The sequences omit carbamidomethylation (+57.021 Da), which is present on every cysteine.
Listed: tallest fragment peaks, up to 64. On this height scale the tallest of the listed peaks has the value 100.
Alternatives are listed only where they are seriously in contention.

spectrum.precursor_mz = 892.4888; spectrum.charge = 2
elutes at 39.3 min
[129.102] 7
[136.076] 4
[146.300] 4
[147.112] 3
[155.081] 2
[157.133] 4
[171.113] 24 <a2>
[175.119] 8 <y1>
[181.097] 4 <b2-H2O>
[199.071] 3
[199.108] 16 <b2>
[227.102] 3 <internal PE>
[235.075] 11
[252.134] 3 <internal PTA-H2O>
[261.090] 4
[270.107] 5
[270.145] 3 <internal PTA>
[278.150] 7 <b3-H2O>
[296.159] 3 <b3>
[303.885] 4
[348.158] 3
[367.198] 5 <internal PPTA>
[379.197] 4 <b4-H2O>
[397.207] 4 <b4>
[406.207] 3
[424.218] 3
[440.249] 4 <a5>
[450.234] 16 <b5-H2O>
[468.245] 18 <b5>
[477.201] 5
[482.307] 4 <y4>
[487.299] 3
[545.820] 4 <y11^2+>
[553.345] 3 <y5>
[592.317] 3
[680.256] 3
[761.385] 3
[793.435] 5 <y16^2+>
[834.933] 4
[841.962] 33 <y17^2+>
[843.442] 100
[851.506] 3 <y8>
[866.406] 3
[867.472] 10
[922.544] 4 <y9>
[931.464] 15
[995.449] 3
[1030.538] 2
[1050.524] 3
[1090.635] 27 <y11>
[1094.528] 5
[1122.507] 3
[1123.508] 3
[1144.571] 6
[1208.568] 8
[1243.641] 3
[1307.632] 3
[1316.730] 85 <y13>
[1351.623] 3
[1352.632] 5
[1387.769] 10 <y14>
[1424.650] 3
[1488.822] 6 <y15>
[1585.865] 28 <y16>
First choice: TPPTAPEPAAAVQAPLPR
Confidence: 0.99
Modifications: none; Monoisotopic mass: 1782.9628 Da; Backbone bonds with an ion: 11 of 17; Protein: Proline-rich basic protein 1 (PROB1, E7EW31); Organism: Homo sapiens; Measured neutral mass: 1782.963 Da; Residues the ladder does not order: P6-E7, P8-A9, A11-Q13, P15-P17

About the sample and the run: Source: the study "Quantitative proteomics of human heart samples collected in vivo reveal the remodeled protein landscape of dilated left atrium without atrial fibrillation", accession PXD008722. Sampled organism(s): Homo sapiens. Sample conditions: material: right atrium biopsy; clinical group: mitral valve regurgitation; fraction: 10. The proteins had been digested by trypsin. Setup: Q Exactive, HCD.